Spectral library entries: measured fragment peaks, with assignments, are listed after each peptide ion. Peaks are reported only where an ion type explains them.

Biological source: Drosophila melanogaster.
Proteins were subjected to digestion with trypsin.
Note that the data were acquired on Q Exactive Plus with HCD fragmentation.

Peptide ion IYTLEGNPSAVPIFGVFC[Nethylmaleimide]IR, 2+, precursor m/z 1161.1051
175.119  58 y1
215.139  55 internal-TL
243.134  53 internal-LE
249.160  47 a2
277.154  65 b2
344.182  55 internal-TLE
355.198  50 internal-PSAV
360.192  116 b3-H2O
378.202  114 b3
414.197  33 internal-LEGN
473.276  46 b4-H2O
507.246  64 internal-YTLE
516.261  36 y3
602.317  36 b5-H2O
620.329  41 b5
659.339  30 b6-H2O
663.328  72 y4
773.383  59 b7-H2O
774.370  75 b7-NH3
791.393  79 b7
819.419  90 y6
966.487  77 y7
1028.509  29 b10-H2O
1029.499  29 b10-NH3
1046.517  31 b10
1127.573  35 b11-H2O
1128.567  42 b11-NH3
1145.579  45 b11
1176.624  999 y9
1275.693  183 y10
1346.738  64 y11
1433.759  87 y12
1530.815  921 y13
1644.855  81 y14
1701.879  231 y15
1830.922  97 y16
Reliability: 0.99